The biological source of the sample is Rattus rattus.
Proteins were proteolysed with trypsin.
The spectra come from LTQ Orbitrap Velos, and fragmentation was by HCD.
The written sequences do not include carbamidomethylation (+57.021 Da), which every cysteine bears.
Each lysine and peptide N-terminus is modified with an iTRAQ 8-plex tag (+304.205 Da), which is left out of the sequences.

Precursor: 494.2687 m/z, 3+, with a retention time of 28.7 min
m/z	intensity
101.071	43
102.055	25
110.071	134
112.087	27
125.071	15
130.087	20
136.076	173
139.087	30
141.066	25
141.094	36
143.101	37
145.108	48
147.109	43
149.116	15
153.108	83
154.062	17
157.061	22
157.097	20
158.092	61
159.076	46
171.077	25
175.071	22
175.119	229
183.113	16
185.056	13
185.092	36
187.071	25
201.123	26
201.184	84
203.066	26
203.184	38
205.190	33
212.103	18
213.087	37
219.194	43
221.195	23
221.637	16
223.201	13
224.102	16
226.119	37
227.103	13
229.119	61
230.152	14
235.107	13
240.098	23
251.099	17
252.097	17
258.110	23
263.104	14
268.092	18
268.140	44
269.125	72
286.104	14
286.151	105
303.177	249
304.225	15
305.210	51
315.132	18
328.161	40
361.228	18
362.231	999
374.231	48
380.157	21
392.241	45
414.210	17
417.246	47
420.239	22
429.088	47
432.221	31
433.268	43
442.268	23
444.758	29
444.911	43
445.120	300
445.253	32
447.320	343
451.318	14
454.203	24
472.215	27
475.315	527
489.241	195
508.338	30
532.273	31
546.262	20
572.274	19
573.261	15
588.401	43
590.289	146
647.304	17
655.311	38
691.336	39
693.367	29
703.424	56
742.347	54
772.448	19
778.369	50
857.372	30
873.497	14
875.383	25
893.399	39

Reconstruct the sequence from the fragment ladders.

Precursor m/z = 494.2687, charge = 3+, neutral mass = 1479.784 Da.

Stepping through the y ions from the C-terminus, beginning from water plus a proton (19.018):
y1 175.119: +156.101 = R
y2 303.177: +128.058 = Q
y3 432.221: +129.044 = E
y4 489.241: +57.020 = G
y5 590.289: +101.048 = T
y6 691.336: +101.047 = T
y7 778.369: +87.033 = S
y8 893.399: +115.030 = D
Remainder from the last y ion to MH+: 587.39 = a gap that this step does not resolve

b series (read from the N-terminus; start 1.007, a proton):
b1 362.231: +361.224 = G with the terminal +304.21
b2 475.315: +113.084 = L/I
b3 588.401: +113.086 = L/I
b4 703.424: +115.023 = D

The peptide assignment is GIIDSTTGEQR, for which the calculated mass is 1479.784 Da. The steps do not tell L from I, so the letters chosen there are not shown by the ladders.

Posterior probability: 0.99
Peaks accounted for:
101.07 immonium Q
102.06 immonium E
112.09 immonium R-NH3
141.07 int. TG-H2O
158.09 y1-NH3
159.08 int. TG
175.07 int. DS-CO
175.12 y1
185.06 int. DS-H2O
187.07 int. GE
201.12 int. ID-CO
203.07 int. DS
229.12 int. ID
240.10 int. EQ-H2O
258.11 int. EQ
286.15 y2-NH3
303.18 y2
305.21 cleaved tag
315.13 int. GEQ
362.23 b1
414.21 y3-H2O
432.22 y3
447.32 a2
472.22 y4-NH3
475.32 b2
489.24 y4
572.27 y5-H2O
573.26 y5-NH3
588.40 b3
590.29 y5
691.34 y6
703.42 b4
772.45 b5-H2O
778.37 y7
873.50 b6-H2O
875.38 y8-H2O
893.40 y8